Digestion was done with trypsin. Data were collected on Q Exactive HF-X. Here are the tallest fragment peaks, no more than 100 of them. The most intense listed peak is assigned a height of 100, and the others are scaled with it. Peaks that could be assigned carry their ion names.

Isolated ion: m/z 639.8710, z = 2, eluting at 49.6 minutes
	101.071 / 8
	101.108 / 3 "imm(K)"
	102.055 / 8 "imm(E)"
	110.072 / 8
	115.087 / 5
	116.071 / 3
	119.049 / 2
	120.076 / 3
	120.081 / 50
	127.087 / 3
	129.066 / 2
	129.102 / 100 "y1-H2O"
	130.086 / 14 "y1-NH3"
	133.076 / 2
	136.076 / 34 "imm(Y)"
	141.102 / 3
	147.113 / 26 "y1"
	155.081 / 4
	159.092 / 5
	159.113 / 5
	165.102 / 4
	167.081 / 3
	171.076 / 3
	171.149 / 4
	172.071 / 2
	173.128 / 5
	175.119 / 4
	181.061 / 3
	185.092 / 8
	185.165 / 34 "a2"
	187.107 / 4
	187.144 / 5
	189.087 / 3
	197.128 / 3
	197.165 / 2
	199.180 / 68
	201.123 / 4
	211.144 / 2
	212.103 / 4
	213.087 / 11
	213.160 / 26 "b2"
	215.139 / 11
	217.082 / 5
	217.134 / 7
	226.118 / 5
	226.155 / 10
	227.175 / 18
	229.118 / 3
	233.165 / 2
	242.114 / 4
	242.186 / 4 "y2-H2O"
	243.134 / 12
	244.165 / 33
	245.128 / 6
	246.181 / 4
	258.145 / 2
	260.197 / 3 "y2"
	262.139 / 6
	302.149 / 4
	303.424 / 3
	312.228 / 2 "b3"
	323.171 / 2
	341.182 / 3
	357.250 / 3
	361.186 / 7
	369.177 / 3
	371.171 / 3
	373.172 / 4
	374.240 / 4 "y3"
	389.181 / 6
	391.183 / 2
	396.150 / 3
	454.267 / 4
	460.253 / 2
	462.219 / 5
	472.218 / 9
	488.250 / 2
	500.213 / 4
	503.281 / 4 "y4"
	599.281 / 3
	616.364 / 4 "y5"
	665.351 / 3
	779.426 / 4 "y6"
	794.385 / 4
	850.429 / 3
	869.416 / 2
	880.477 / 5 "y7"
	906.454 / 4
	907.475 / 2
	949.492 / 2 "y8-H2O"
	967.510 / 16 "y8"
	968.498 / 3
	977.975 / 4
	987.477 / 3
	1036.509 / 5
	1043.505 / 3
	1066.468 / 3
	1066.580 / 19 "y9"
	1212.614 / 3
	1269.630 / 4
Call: IVVSTYLENLK, 99%
Modifications: none
Formula: C59H99N13O18
Theoretical neutral mass: 1277.7231 Da
Precursor mass error: +3.4 ppm
Cleavages seen: 9 of 10
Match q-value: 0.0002